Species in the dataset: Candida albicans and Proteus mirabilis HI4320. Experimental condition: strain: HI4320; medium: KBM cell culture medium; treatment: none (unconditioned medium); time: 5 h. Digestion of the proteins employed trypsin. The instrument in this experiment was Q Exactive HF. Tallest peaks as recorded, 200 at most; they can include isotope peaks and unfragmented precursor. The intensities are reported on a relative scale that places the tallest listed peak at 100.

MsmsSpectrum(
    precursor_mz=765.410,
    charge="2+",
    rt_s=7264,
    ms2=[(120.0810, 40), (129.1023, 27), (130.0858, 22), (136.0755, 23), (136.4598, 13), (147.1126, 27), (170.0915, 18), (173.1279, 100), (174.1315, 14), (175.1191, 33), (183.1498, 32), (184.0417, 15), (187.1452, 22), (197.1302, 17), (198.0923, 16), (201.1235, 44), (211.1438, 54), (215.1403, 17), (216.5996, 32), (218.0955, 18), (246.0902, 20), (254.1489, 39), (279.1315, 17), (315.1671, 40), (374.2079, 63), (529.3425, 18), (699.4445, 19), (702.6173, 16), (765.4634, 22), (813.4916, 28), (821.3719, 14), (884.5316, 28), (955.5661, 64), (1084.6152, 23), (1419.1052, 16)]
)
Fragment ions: y1 = 175.1191, y5 = 529.3425, y7 = 699.4445, y8 = 813.4916, y9 = 884.5316, y10 = 955.5661, y11 = 1084.6152, b2 = 201.1235, b3 = 315.1671, a2 = 173.1279, int NM-CO = 218.0955, int NM = 246.0902, a2 13C = 174.1315
Rank 1: TVNMEAANGLAAVLR, probability 99%
Modified residues: none
Chemical formula: C64H112N20O21S
Monoisotopic mass: 1528.8032 Da
Backbone bonds with an ion: 9 of 14
From protein: Cysteine--tRNA ligase (cysS, B4F1M6)
Position in protein: 371-385
Species: Proteus mirabilis
Neutral mass: 1528.805 Da